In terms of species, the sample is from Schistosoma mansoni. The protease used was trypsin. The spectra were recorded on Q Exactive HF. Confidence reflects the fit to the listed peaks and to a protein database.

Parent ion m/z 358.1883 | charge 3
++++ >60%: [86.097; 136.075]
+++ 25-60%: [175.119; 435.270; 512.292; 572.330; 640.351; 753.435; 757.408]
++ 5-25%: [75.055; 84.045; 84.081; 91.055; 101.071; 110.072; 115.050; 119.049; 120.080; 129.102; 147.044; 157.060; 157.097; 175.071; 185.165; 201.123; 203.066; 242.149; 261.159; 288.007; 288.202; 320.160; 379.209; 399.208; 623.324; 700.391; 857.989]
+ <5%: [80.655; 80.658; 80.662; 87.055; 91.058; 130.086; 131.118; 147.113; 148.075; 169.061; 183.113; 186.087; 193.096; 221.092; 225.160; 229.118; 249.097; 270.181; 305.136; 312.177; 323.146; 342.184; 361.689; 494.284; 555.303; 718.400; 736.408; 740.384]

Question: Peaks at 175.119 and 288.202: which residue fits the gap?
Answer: Difference 113.083, in line with leucine or isoleucine (L/I) (residue mass 113.084).

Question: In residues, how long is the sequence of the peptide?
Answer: Residue count: 9.

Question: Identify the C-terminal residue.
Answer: Arginine (R).

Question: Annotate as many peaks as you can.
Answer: y1 +R (175.119), y2 +L (288.202), y3 +F (435.270), y4 +H (572.330), y5 +Q (700.391), y6 +G (757.408), y6++ (379.209), b2 +SD (203.066), y4-NH3 (555.303), y5-NH3++ (342.184), y6-NH3 (740.384), a2 (175.071), internal-GQH (323.146), imm. Q-NH3 (84.045), imm. L/I (86.097), imm. Q (101.071), imm. H (110.072), imm. F (120.080)

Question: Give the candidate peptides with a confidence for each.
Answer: SDIGQHFLR [near certain, 99%]
Probably co-isolated: YGVLQLSHR (3+, m/z 358.20): b2 (221.092), y2 (312.177), b3 (320.160), y3 (399.208), y4 (512.292), y5 (640.351), y6 (753.435)